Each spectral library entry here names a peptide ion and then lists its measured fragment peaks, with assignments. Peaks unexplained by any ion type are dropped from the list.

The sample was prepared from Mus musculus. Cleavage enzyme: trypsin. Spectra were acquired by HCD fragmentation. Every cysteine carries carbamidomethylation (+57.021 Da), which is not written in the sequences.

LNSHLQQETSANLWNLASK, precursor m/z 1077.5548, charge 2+
-----
159.092 45.5 imm W
225.099 27.5 int. SH
228.135 25.1 b2
234.145 70.5 y2
251.151 23.3 int. HL
305.182 72.6 y3
338.184 32.6 int. SHL
418.266 54.2 y4
424.231 43.0 a4
434.217 27.8 b4-H2O
452.226 87.9 b4
532.310 68.7 y5
537.315 66.0 a5
565.310 100.0 b5
653.318 26.8 b12-H2O²⁺
693.366 55.8 b6
718.390 79.4 y6
718.860 39.4 b13²⁺
821.426 37.0 b7
831.480 24.9 y7
925.472 23.4 b16²⁺
945.518 35.2 y8
950.473 44.8 b8
1033.520 25.5 b9-H2O
1068.547 24.7 precursor-H2O²⁺
1069.039 49.4 precursor-NH3²⁺
1103.595 30.0 y10
1204.637 44.0 y11
1209.608 30.8 b11
1316.658 23.2 y12-NH3
1323.619 37.3 b12
1333.683 50.4 y12
1436.727 67.7 b13
1444.724 39.7 y13-NH3
1461.727 41.5 y13
1572.769 51.7 y14-NH3
1589.782 47.1 y14
1702.863 47.9 y15
-----
Match confidence: 0.99

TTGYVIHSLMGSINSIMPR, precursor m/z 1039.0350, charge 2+
-----
185.092 15.1 b2-H2O
272.173 17.1 y2
395.193 27.5 a4
403.212 13.8 y3
423.187 24.0 b4
504.244 18.2 b5-H2O
522.256 20.5 b5
712.863 14.5 y13-H2O²⁺
721.867 24.6 y13²⁺
772.401 18.5 b7
974.510 48.5 y9
1030.033 20.1 precursor-H2O²⁺
1105.553 46.4 y10
1218.637 42.1 y11
1305.669 100.0 y12
1442.726 96.9 y13
1555.809 36.3 y14
-----
Match confidence: 0.99